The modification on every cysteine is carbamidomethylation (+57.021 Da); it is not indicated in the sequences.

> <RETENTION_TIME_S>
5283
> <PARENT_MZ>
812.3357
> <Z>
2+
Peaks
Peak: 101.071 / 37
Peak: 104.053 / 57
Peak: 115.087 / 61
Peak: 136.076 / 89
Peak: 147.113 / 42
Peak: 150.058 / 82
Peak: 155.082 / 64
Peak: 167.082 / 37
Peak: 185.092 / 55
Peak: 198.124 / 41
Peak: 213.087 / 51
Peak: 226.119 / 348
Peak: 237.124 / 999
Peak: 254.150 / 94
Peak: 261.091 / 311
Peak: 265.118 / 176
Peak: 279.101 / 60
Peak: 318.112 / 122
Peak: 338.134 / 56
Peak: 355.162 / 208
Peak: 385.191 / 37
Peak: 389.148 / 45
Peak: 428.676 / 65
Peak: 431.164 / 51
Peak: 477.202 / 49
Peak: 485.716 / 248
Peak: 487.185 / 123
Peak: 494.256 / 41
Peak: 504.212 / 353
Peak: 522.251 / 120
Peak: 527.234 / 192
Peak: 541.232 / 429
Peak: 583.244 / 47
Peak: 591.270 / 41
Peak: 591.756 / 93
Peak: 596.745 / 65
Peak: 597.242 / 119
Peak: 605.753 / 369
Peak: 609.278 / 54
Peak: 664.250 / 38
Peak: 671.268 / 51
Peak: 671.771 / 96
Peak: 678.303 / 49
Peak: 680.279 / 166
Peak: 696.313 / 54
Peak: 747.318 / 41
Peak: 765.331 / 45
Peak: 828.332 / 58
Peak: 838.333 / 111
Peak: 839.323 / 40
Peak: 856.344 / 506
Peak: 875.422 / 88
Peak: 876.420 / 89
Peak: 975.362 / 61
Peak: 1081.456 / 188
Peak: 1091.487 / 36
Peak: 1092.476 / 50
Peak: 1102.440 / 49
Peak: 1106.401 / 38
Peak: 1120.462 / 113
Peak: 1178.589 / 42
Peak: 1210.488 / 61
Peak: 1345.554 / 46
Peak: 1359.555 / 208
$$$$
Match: TYPGVMHSSCPQEM
Probability: 99%
Molecular formula: C67H102N18O23S3
Monoisotopic mass: 1622.6527 Da
Explained intensity: 53%
Protein match: Acyl-protein thioesterase 2 (LYPLA2, O95372)
Protein positions: 204-217
Organism: Homo sapiens
Ions assigned: y1 = 150.058, y2 = 279.101, y4 = 504.212, y5 = 664.250, y8 = 975.362, y9 = 1106.401, y12 = 1359.555, y12++ = 680.279, b2 = 265.118, b10 = 1120.462, b12 = 1345.554, y2-H2O = 261.091, y3-H2O = 389.148, y4-NH3 = 487.185, y12-H2O++ = 671.268, y12-NH3++ = 671.771, b10-H2O = 1102.440, a2 = 237.124, internal PG = 155.082, internal PQ-CO = 198.124, internal PQ = 226.119, internal PGV = 254.150, internal PQE = 355.162, internal PGVM = 385.191, internal PGVMH = 522.251, internal PGVMHS = 609.278, imm(Q) = 101.071, imm(M) = 104.053, imm(Y) = 136.076

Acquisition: Species of origin: Homo sapiens. FFPE tissue microdissection, protein extraction, digestion, LC-MS/MS on Q Exactive; total protein approach quantification. Sample details: material: colorectal tissue, microdissected cells (FFPE); clinical group: adenoma. Tandem mass spectra were obtained by HCD.